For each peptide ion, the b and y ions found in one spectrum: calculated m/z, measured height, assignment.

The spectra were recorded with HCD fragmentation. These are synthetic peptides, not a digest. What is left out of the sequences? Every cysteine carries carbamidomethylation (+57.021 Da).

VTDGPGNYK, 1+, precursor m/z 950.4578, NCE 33
-----
{147.113, 2} y(1)
{201.123, 2} b(2)
{310.176, 9} y(2)
{373.172, 4} b(4)
{424.219, 15} y(3)
{470.225, 2} b(5)
{481.241, 7} y(4)
{527.246, 4} b(6)
{578.293, 40} y(5)
{635.315, 100} y(6)
{641.289, 10} b(7)
{750.342, 29} y(7)
{804.352, 10} b(8)
{851.389, 17} y(8)
-----

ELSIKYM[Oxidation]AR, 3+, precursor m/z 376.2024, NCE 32
-----
{175.119, 27} y(1)
{243.134, 5} b(2)
{246.156, 20} y(2)
{278.631, 4} y(4)++
{342.679, 81} y(5)++
{393.191, 25} y(3)
{399.221, 31} y(6)++
{442.737, 20} y(7)++
{556.255, 100} y(4)
{684.350, 58} y(5)
-----

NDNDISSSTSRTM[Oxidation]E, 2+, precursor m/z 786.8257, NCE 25
-----
{230.077, 19} b(2)
{295.096, 7} y(2)
{344.120, 6} b(3)
{396.144, 9} y(3)
{459.147, 51} b(4)
{552.245, 7} y(4)
{572.231, 22} b(5)
{639.277, 13} y(5)
{639.781, 1} b(12)++
{659.263, 7} b(6)
{672.291, 4} y(12)++
{713.299, 6} b(13)++
{729.804, 2} y(13)++
{740.324, 14} y(6)
{746.295, 6} b(7)
{827.356, 20} y(7)
{914.388, 33} y(8)
{1001.420, 100} y(9)
{1114.505, 18} y(10)
{1177.508, 7} b(11)
{1229.531, 9} y(11)
{1278.556, 3} b(12)
{1343.574, 4} y(12)
-----